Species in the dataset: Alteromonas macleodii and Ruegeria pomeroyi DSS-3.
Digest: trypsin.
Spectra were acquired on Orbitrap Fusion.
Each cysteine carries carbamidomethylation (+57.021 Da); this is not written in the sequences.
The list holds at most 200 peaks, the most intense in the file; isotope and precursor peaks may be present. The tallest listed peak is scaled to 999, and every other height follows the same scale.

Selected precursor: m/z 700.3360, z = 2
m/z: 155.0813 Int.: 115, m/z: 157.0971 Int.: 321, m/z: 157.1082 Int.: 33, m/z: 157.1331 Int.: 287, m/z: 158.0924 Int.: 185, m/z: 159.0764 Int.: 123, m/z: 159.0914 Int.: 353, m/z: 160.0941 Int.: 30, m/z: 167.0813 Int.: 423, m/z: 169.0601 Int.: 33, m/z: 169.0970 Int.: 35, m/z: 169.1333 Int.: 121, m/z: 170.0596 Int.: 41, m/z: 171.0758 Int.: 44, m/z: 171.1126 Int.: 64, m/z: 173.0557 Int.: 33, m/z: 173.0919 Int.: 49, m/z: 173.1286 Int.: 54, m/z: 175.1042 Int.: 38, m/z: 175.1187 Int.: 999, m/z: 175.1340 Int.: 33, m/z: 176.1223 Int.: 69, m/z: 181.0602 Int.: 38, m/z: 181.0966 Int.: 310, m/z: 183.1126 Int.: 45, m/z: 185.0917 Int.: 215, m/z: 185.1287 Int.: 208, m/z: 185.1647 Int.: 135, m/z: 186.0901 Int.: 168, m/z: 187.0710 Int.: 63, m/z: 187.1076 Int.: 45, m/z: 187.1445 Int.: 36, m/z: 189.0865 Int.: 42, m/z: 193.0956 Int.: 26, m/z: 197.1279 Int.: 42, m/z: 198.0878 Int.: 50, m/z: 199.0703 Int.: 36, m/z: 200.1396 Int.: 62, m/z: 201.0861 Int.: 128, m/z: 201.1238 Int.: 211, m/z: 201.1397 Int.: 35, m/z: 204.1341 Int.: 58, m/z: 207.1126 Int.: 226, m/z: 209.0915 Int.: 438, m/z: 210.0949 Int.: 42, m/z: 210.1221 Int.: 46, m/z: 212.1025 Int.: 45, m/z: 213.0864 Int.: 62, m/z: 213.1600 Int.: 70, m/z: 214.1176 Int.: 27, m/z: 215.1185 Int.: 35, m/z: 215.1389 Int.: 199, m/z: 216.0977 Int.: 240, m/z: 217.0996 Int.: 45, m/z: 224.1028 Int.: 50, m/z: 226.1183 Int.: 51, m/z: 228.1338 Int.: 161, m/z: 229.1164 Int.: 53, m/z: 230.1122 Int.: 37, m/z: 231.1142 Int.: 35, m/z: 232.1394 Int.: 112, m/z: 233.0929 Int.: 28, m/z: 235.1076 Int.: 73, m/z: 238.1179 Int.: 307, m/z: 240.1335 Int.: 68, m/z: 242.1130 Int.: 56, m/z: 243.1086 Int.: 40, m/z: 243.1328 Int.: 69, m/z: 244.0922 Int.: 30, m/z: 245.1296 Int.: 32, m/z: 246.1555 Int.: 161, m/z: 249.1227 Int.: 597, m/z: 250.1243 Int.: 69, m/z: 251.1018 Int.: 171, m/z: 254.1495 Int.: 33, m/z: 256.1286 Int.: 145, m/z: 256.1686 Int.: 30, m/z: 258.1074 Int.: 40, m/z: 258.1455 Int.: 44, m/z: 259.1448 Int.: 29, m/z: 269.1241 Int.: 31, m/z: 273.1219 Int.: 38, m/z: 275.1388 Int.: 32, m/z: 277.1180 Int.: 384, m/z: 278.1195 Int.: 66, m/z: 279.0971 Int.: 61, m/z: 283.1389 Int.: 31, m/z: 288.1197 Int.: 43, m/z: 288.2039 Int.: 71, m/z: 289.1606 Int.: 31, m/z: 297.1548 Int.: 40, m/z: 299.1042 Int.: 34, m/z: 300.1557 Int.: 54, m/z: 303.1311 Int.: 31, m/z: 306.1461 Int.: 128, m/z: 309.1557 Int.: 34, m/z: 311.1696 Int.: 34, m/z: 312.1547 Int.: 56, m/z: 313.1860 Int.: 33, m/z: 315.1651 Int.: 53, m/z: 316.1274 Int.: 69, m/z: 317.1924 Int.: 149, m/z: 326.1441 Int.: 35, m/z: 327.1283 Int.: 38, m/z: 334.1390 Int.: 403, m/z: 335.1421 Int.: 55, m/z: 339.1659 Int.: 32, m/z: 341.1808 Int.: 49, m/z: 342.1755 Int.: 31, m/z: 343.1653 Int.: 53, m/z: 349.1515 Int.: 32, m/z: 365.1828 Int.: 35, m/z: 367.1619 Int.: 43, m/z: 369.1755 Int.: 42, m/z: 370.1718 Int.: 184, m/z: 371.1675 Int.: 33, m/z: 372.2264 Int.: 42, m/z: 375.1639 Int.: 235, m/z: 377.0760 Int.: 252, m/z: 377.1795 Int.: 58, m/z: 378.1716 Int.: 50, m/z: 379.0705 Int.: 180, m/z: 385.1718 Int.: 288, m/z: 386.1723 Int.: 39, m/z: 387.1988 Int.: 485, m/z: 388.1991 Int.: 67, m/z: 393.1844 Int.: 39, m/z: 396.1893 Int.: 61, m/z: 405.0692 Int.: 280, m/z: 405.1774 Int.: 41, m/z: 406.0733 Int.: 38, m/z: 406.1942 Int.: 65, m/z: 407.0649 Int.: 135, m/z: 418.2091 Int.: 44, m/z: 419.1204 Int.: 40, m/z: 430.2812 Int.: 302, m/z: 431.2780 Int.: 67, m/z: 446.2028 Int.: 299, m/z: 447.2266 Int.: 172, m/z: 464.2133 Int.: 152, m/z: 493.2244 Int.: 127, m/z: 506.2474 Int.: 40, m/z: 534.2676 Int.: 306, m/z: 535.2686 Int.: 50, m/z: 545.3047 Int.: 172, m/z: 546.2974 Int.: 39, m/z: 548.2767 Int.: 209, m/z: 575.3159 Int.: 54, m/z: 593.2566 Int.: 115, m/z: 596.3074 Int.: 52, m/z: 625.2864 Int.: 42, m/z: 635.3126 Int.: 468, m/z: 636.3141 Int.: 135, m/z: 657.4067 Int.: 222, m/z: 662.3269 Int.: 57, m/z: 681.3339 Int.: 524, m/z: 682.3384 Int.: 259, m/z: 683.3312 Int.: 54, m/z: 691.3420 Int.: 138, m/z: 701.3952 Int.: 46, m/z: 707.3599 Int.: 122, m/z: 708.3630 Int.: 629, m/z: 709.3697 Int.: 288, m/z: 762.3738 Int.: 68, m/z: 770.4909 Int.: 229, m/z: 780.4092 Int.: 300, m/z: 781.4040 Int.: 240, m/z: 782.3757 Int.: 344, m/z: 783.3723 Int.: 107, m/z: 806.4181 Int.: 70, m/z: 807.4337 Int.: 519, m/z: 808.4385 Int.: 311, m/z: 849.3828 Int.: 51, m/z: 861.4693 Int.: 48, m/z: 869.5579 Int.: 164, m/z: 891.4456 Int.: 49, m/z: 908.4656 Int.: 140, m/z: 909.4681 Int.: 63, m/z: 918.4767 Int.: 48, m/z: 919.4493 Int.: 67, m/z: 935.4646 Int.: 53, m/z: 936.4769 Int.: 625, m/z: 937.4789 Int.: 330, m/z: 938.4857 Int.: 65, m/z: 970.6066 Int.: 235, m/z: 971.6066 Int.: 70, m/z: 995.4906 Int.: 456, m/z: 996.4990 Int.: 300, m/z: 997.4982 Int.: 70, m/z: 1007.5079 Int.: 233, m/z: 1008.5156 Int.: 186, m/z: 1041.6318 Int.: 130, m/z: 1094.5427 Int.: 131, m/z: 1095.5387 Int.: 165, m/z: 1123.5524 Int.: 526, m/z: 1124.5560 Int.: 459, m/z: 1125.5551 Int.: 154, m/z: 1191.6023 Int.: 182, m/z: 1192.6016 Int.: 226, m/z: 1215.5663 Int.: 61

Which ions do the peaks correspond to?
y1 +R at 175.12; y3 +PD at 387.20; y4 +F at 534.27; y5 +F at 681.33; y6 +V at 780.41; y7 +Q at 908.47; y8 +S at 995.49; y10 +GA at 1123.55; b2 +FE at 277.12; b3 +G at 334.14; b4 +A at 405.18; y1-H2O at 157.11; y1-NH3 at 158.09; y2-NH3 at 273.12; y3-NH3 at 370.17; b3-H2O at 316.13; b8-NH3 at 849.38; a2 at 249.12; a3 at 306.15; a4 at 377.18; int(GAS-H2O) at 198.09; int(GAS) at 216.10; int(EGA) at 258.11; int(SQV-H2O) at 297.15; int(SQV) at 315.17; y1 13C at 176.12; int(GAS) 13C at 217.10; a2 13C at 250.12; b2 13C at 278.12; b3 13C at 335.14; y3 13C at 388.20; y4 13C at 535.27; y5 13C at 682.34; y7 13C at 909.47; y8 13C at 996.50; y8 13C2 at 997.50; y10 13C at 1124.56; y10 13C2 at 1125.56

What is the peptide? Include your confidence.
FEGASQVFFPDR
Estimated probability: 99%

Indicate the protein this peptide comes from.
Nickel uptake substrate-specific transmembrane region (SPO2058, Q5LRR7, Ruegeria pomeroyi), residues 37 to 48.

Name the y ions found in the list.
y1, y3, y4, y5, y6, y7, y8 and y10.

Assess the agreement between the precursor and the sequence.
The error is +0.5 ppm, given a calculated m/z of 700.3357.